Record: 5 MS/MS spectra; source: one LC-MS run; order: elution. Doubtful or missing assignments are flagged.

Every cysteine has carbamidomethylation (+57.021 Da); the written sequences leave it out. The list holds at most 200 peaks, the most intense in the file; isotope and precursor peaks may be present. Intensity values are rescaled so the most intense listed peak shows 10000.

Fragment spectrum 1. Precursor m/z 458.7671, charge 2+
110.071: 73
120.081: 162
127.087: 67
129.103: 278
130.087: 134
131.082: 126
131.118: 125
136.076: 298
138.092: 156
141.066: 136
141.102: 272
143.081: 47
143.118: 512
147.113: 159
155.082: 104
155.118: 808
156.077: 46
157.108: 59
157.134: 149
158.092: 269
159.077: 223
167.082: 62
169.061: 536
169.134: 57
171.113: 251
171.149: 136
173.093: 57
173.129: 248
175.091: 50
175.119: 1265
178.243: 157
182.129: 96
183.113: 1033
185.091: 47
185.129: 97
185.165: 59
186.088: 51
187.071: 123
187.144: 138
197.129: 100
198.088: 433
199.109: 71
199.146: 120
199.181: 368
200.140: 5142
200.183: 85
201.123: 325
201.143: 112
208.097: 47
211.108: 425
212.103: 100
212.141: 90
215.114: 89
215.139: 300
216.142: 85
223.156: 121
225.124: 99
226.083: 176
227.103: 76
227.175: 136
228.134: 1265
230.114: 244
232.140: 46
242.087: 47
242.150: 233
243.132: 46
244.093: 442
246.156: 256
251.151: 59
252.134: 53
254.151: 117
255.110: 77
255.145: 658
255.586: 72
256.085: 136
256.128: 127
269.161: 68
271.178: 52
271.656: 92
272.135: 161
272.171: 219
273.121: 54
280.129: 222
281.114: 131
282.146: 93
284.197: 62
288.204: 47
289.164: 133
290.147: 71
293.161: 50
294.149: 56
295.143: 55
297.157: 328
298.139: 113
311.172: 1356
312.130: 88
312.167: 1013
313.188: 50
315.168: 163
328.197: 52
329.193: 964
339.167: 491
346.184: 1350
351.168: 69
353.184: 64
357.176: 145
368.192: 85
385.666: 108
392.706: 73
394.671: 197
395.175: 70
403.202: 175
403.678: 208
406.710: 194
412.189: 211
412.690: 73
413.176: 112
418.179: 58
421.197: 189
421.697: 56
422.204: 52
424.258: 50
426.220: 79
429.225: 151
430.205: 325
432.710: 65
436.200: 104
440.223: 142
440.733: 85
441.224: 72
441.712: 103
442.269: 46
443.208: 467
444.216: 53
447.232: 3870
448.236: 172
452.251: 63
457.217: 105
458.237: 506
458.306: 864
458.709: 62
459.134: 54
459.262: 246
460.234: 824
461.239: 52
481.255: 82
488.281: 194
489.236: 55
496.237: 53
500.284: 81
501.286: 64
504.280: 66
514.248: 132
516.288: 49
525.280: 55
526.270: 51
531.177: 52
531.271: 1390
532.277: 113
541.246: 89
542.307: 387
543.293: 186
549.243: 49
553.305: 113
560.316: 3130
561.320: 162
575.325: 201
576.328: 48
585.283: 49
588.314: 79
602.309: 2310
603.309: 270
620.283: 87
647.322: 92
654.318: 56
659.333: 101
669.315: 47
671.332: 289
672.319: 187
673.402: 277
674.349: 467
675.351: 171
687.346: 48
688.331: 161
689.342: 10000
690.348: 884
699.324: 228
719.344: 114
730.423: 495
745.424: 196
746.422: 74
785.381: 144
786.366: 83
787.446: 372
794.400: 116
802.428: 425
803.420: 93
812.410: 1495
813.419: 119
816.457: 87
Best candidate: unidentified
Neutral mass: 915.520 Da

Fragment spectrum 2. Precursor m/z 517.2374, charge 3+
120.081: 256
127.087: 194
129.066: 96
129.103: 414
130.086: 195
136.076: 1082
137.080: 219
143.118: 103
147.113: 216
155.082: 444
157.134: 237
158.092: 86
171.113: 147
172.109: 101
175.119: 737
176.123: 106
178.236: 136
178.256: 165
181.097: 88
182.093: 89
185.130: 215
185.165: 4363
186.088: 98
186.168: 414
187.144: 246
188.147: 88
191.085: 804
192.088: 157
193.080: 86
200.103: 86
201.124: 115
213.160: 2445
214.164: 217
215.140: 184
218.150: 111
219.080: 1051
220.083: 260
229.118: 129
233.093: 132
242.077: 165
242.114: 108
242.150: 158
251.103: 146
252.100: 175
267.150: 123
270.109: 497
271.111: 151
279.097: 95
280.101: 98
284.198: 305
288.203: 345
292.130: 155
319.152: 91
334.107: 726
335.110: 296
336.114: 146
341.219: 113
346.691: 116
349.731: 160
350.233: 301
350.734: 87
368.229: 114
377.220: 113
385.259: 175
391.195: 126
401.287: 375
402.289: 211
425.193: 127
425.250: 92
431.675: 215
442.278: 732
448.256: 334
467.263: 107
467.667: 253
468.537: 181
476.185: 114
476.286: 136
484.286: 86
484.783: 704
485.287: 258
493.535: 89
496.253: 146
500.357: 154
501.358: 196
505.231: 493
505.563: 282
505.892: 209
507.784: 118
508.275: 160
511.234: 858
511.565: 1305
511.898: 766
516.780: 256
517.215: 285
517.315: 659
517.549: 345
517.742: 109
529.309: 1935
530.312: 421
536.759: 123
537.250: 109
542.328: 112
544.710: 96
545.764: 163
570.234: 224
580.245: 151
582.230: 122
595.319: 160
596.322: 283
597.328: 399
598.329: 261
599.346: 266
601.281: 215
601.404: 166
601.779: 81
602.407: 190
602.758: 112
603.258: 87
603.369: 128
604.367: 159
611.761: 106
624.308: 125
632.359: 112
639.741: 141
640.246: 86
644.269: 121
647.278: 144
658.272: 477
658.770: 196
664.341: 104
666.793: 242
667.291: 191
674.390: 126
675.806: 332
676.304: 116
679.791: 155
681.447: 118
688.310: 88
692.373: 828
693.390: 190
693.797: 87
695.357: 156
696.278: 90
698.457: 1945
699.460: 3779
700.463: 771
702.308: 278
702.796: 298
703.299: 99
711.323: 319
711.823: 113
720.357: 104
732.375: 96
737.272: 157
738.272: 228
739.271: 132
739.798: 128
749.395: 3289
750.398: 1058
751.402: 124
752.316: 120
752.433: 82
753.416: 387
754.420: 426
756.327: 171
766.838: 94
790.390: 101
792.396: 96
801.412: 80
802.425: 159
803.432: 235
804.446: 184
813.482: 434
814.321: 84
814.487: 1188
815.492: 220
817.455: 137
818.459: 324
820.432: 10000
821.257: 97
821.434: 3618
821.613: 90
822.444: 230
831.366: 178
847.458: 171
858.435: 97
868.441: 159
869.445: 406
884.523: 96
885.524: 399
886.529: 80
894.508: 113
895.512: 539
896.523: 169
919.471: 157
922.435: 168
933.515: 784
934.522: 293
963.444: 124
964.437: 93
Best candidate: unknown
Neutral mass: 1548.690 Da

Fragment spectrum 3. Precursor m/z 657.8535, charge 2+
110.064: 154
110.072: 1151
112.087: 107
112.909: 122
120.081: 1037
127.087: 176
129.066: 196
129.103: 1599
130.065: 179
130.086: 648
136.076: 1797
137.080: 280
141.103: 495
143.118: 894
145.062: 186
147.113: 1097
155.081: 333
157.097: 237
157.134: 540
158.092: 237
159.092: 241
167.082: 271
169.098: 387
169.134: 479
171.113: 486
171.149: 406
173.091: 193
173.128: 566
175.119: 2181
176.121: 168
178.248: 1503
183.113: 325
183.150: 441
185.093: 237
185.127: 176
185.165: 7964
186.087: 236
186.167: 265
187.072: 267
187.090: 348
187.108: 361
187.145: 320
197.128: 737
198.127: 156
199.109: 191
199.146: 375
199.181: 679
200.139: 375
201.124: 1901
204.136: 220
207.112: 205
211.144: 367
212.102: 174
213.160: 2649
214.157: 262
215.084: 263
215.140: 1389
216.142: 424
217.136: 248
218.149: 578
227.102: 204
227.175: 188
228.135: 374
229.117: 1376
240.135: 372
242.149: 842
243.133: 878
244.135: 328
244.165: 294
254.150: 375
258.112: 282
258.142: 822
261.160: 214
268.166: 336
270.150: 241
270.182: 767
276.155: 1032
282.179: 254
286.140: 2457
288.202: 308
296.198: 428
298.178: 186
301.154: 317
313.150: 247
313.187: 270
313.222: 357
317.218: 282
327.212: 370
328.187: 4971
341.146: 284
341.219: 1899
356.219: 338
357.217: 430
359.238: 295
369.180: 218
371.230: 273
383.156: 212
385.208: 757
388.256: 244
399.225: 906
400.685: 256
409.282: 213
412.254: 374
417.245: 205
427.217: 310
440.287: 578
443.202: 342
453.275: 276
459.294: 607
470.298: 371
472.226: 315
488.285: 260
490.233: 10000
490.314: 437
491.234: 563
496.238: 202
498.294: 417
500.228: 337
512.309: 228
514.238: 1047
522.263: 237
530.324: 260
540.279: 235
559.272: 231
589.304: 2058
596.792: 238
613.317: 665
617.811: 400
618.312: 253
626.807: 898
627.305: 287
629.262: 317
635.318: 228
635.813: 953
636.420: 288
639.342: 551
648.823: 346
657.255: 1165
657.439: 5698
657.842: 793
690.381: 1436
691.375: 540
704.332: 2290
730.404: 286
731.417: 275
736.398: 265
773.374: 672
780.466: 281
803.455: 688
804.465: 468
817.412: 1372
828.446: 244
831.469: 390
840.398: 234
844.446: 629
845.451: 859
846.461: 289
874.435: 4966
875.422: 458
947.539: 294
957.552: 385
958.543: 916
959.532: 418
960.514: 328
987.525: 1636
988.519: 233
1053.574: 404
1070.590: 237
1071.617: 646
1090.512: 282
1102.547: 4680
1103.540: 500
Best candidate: unidentified
Neutral mass: 1313.692 Da

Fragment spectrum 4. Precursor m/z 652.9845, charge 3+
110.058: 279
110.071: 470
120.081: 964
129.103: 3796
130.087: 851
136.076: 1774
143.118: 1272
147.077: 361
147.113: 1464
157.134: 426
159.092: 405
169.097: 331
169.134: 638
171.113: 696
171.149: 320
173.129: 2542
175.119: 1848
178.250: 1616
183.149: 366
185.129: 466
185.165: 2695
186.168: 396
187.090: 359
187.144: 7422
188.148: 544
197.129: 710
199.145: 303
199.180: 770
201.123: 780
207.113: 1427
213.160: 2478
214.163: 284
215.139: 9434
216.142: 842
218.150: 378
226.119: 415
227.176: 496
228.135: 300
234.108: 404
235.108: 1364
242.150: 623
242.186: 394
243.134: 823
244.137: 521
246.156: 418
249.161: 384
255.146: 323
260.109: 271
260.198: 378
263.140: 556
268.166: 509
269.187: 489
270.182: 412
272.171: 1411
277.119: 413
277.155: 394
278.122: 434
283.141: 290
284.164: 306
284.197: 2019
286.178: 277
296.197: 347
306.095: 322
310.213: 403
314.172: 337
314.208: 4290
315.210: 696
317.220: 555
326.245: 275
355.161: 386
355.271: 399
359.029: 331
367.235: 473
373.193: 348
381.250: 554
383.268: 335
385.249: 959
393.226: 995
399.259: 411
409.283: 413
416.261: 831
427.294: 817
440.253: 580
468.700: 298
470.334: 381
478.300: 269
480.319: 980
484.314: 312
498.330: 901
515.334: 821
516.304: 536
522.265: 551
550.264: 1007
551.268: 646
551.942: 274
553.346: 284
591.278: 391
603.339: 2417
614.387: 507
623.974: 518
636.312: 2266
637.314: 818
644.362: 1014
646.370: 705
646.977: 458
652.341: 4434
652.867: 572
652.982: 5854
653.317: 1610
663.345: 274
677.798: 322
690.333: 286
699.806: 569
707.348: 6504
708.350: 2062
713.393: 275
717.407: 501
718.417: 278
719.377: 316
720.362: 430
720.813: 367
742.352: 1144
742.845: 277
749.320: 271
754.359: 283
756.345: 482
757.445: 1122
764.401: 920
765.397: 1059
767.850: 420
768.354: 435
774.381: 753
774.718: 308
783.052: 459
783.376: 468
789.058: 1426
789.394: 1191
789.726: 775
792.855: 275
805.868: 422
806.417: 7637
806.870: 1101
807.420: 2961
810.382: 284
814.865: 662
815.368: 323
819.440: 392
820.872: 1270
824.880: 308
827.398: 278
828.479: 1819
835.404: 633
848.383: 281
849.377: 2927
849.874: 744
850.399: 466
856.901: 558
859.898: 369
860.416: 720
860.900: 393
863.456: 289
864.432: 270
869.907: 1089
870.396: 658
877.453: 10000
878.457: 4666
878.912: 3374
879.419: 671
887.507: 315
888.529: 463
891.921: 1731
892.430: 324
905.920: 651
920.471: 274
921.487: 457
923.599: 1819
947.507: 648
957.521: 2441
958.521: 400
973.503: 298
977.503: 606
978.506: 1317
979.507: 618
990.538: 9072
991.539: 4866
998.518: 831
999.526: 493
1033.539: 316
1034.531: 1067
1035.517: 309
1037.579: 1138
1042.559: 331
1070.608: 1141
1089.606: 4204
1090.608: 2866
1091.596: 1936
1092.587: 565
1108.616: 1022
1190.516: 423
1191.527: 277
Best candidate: none found
Neutral mass: 1955.932 Da

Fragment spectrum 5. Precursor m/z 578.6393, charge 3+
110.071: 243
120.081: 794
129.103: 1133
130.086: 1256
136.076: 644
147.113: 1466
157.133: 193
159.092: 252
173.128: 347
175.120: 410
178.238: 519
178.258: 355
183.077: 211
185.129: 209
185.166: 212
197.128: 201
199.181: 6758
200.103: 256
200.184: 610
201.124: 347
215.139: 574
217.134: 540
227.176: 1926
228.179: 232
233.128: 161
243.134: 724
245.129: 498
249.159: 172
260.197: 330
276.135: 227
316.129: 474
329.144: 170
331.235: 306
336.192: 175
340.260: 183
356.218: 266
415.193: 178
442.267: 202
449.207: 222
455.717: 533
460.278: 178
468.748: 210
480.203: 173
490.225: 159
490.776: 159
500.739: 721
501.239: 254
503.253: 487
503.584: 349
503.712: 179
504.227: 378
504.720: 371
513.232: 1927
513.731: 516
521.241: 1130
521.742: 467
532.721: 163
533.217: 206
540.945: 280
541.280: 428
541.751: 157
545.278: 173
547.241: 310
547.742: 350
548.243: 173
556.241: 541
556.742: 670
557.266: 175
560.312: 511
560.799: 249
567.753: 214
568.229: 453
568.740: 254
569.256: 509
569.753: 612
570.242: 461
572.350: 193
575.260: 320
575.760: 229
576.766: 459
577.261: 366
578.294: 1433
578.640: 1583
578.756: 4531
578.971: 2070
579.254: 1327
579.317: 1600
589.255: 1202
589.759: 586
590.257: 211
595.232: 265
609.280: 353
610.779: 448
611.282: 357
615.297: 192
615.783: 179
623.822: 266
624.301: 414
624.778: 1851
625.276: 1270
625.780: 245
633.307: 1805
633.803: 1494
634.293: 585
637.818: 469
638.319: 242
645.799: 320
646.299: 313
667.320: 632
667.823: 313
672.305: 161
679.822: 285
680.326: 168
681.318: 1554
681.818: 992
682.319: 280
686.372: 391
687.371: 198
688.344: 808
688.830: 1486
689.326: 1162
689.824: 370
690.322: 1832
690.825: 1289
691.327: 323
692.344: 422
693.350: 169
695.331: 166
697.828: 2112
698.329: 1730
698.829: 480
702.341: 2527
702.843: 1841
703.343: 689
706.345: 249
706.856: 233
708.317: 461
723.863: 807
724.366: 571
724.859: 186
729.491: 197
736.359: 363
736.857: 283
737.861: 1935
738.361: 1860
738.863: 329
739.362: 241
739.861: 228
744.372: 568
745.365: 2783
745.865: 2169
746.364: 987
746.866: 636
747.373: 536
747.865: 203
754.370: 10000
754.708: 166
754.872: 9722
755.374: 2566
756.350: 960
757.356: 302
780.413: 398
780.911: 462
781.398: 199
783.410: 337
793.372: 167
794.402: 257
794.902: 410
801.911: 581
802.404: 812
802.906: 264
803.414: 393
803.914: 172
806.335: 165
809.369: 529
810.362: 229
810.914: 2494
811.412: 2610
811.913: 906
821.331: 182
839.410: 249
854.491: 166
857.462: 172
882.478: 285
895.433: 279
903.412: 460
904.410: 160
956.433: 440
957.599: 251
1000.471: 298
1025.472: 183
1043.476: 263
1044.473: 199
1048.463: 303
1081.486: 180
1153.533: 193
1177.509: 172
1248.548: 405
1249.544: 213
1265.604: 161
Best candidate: LIIELAGVSNPEEAIK + a calcium ion in place of two protons (+37.947 Da) (site open)
Estimated probability: 90%
Neutral mass: 1732.896 Da
Assignments: 754.37 y14++ | 754.87 y14++ isotope | 199.18 a2 | 745.37 y14-H2O++ | 811.41 y15++ isotope | 755.37 y14++ 2nd isotope | 810.91 y15++ | 745.87 y14-H2O++ isotope | 697.83 y13++ | 578.97 p+++ isotope | 227.18 b2 | 633.31 y12++ | 698.33 y13++ isotope | 578.64 p+++ | 633.80 y12++ isotope | 147.11 y1 | 130.09 y1-NH3 | 129.10 y1-H2O | 746.36 y14-H2O++ 2nd isotope | 811.91 y15++ 2nd isotope | 802.40 y15-NH3++ | 243.13 int IE | 746.87 y14-H2O++ 3rd isotope | 200.18 a2 isotope | 801.91 y15-H2O++ | 215.14 int IE-CO | 503.25 y14+++ | 698.83 y13++ 2nd isotope | 576.77 y11++ | 541.28 y15+++ isotope | 624.30 y12-H2O++ | 803.41 y15-NH3++ 2nd isotope | 504.23 y9-NH3++ | 503.58 y14+++ isotope | 260.20 y2 | 331.24 y3 | 540.95 y15+++ | 356.22 int IIE | 802.91 y15-NH3++ isotope | 228.18 b2 isotope | 185.13 int LA | 442.27 y4-H2O | 157.13 int LA-CO | 340.26 b3 | 821.33 y7-NH3 | 1081.49 y10 | 460.28 y4 | 803.91 y15-NH3++ 3rd isotope | 1265.60 y12

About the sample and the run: In terms of species, the sample is from Moorella thermoacetica ATCC 39073. Proteomics of the Moorella thermoacetica-CdS photosynthetic biohybrid system, aiming to clarify electron transport, CO2 fixation and energy production. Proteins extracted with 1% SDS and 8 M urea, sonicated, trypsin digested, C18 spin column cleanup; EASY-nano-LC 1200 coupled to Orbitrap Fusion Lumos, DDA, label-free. Conditions of this sample: strain: ATCC 39073. Proteins were digested with trypsin. Mass spectrometer: Orbitrap Fusion Lumos. Fragmentation method: HCD.